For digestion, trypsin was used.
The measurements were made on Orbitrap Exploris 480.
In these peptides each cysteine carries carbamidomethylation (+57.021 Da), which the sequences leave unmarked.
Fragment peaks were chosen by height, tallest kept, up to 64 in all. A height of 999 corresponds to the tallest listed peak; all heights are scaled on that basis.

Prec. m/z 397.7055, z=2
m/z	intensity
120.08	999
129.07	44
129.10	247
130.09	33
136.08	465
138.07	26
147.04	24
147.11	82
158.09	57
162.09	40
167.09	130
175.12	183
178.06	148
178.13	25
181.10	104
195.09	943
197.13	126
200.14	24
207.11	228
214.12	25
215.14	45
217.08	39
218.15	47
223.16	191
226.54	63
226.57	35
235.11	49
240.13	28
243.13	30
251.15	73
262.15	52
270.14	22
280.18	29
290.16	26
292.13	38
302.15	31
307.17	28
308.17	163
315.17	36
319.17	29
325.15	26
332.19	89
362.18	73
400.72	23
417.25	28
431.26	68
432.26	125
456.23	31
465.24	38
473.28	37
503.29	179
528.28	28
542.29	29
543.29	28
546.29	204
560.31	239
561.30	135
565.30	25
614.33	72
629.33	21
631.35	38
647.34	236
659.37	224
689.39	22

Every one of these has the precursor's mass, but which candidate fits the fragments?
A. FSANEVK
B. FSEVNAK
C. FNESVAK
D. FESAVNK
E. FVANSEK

Option B. Counting the matched b and y ions gives 4 for A, 6 for B, 3 for C, 3 for D and 2 for E.

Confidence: 0.99
Peak identities: imm. F at 120.08; y1-H2O at 129.10; y1-NH3 at 130.09; y1 at 147.11; y2-H2O at 200.14; a2 at 207.11; y2 at 218.15; b2 at 235.11; y3-NH3 at 315.17; y3 at 332.19; y4 at 431.26; y5-H2O at 542.29; y6-H2O at 629.33; y6 at 647.34
Probable co-eluting peptide: YQAISGR (2+), giving y1 at 175.12; b2 at 292.13; y3 at 319.17; y4 at 432.26; y5 at 503.29; y6 at 631.35